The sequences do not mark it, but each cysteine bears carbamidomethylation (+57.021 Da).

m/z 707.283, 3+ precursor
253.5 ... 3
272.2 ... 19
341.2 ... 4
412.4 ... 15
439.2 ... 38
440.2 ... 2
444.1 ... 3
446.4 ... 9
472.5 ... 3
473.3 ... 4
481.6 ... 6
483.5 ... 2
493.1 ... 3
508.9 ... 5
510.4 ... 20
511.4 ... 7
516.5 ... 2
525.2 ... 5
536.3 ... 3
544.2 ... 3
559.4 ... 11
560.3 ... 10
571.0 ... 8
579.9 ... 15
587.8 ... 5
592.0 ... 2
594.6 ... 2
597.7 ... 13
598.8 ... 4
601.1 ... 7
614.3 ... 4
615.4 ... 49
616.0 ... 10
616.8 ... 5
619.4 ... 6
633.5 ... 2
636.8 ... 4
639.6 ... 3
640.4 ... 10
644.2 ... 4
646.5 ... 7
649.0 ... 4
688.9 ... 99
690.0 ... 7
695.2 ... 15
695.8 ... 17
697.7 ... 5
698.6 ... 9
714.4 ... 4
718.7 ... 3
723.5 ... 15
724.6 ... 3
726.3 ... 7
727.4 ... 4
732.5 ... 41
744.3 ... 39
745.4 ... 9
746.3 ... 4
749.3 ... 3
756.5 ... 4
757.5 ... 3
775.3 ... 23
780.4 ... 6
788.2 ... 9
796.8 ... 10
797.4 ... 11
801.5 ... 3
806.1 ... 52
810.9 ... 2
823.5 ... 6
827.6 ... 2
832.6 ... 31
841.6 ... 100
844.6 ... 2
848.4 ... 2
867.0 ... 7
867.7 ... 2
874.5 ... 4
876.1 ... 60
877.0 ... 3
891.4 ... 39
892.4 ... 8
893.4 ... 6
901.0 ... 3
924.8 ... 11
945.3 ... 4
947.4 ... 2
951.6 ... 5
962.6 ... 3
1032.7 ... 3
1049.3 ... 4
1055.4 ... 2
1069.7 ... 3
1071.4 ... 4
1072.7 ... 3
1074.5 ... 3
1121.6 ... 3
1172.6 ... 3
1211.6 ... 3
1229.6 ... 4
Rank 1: RDPAGDDGDGDSAFSFAS[+79.9663]PR [high]
PTMs: phosphorylation on S18 | Chemical formula: C84H123N26O37P | Theoretical neutral mass: 2118.8280 Da | Bonds covered: 8 of 19 | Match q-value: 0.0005
Marked peaks:
ion	m/z
b17(2+)	841.6
b14(2+)	688.9
b16(2+)	806.1
b13(2+)	615.4
b15(2+)	732.5
y7	891.4
y6	744.3
y3	439.2
y4	510.4
y2	272.2
b12(2+)	579.9
b15-H2O(2+)	723.5
y4-H3PO4 or a4	412.4
y5-H3PO4	559.4
b18(2+) or y18(2+)	924.8
b16-H2O(2+)	796.8
y6 13C	745.4
y7(2+)	446.4
y7 13C	892.4
y6-H3PO4	646.5
y4 13C	511.4
y6-H2O	726.3
b11	1071.4
b13	1229.6
b11(2+)	536.3

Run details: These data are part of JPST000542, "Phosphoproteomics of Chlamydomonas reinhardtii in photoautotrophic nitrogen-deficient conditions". Recorded for this sample: organism: Chlamydomonas reinhardtii; material: cells; genotype: tar1-1 mutant; medium: photoautotrophic, nitrogen-deficient, air with 5% CO2. For digestion, trypsin was used. MS instrument: LTQ Orbitrap. Fragment m/z values are accurate only to about 0.5.